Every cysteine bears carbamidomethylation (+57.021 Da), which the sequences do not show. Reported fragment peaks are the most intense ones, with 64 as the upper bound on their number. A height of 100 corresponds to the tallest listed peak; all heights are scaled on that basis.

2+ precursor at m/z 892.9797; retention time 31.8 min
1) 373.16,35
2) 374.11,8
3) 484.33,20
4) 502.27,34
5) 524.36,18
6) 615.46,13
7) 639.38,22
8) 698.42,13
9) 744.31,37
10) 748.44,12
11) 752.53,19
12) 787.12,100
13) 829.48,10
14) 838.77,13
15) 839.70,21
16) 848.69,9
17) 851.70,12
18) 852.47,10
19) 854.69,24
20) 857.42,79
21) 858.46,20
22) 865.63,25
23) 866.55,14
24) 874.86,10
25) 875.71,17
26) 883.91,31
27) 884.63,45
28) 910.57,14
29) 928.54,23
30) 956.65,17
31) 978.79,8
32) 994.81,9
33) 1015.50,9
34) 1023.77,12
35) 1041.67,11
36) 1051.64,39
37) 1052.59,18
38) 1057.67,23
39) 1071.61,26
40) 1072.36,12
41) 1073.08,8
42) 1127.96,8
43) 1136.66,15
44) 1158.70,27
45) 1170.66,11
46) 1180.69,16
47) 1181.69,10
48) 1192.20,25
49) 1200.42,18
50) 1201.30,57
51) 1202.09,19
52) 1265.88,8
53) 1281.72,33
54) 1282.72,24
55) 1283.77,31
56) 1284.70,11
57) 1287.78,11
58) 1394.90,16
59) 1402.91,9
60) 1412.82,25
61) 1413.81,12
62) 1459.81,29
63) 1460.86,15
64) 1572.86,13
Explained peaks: [(373.16, "y3 +PEK"), (502.27, "y4 +E"), (615.46, "y5 +L"), (744.31, "y6 +E"), (857.42, "y7 +I"), (956.65, "y8 +V"), (1057.67, "y9 +T"), (1158.70, "y10 +T"), (1287.78, "y11 +E"), (1459.81, "y13 +GD"), (1572.86, "y14 +I"), (787.12, "y14^2+"), (829.48, "b8"), (928.54, "b9 +V"), (1041.67, "b10 +I"), (1170.66, "b11 +E"), (1283.77, "b12 +L"), (1412.82, "b13 +E"), (484.33, "y4-H2O"), (910.57, "b9-H2O"), (883.91, "precursor-H2O^2+"), (374.11, "y3 13C"), (858.46, "y7 13C"), (1284.70, "b12 13C"), (1413.81, "b13 13C"), (1460.86, "y13 13C")]
Proposed peptide: IVIGDETTVIELEPEK 0.99
Modifications: none
Formula: C79H133N17O29
Monoisotopic mass: 1783.9455 Da
Share of listed intensity explained: 49%
From protein: Ion-translocating oxidoreductase complex subunit B (rnfB, A0AAC9QY06)
Neutral mass: 1783.945 Da
Order taken from the database: I1-V2, G4-D5, P14-K16

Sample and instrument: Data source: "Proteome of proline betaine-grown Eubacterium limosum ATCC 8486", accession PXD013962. The sample analysed here came from Eubacterium limosum. Anaerobic cultures harvested at OD600 0.45; cryogrinding, RIPA and urea/thiourea lysis, TCA precipitation, trypsin digestion; 2D LC (high-pH C18, 8 fractions, then low-pH C18) on Orbitrap Fusion with CID/ETD ion-trap MS2. Experimental condition: strain: ATCC 8486; material: cells; medium: defined medium with 50 mM proline betaine; treatment: growth substrate proline betaine. Digestion was done with trypsin. Which instrument? Orbitrap Fusion. Fragments were measured at unit resolution, so match them within 0.5 m/z.